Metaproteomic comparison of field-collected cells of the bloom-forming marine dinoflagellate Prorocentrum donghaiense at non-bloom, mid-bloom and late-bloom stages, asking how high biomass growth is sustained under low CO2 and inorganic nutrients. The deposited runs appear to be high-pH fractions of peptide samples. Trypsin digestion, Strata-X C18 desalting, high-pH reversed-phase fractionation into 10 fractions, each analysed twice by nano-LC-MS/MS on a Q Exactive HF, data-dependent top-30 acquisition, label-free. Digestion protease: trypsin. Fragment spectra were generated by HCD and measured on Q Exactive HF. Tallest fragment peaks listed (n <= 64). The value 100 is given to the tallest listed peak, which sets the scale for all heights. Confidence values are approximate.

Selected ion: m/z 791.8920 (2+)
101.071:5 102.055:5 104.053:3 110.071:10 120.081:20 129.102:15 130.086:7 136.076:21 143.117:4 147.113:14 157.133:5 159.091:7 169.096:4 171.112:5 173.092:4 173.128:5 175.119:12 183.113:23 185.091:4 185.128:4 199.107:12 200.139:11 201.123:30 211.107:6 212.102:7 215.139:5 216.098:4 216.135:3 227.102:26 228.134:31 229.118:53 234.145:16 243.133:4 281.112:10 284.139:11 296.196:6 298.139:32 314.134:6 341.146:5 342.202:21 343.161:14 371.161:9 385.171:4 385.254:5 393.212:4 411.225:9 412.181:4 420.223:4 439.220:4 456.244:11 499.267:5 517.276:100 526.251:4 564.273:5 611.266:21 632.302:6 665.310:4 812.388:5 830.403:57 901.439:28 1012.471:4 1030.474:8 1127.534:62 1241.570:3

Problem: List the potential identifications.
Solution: LDLNPEAPTDPWSK, 99%

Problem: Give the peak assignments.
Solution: [(102.06, "Imm-E"), (129.10, "y1-H2O"), (130.09, "y1-NH3"), (147.11, "y1"), (159.09, "Imm-W"), (169.10, "AP internal"), (171.11, "PT-CO internal"), (199.11, "PT internal"), (200.14, "LN-CO internal"), (201.12, "a2"), (211.11, "b2-H2O"), (212.10, "NP internal"), (216.14, "y2-H2O"), (227.10, "PE internal"), (228.13, "LN internal"), (229.12, "b2"), (234.15, "y2"), (284.14, "PW internal"), (298.14, "PEA internal"), (314.13, "PTD internal"), (341.15, "NPE internal"), (342.20, "b3"), (343.16, "DLN internal"), (385.17, "APTD internal"), (412.18, "NPEA internal"), (420.22, "y3"), (439.22, "b4-NH3"), (456.24, "b4"), (499.27, "y4-H2O"), (517.28, "y4"), (564.27, "y10++"), (611.27, "PEAPTD internal"), (632.30, "y5"), (665.31, "b6-NH3"), (812.39, "y7-H2O"), (830.40, "y7"), (901.44, "y8"), (1012.47, "y9-H2O"), (1030.47, "y9"), (1127.53, "y10"), (1241.57, "y11")]

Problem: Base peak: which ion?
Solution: At m/z 517.276 the ion is y4, which denotes the last 4 residues (PWSK), charge 1+.

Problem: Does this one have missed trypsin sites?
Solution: It has none.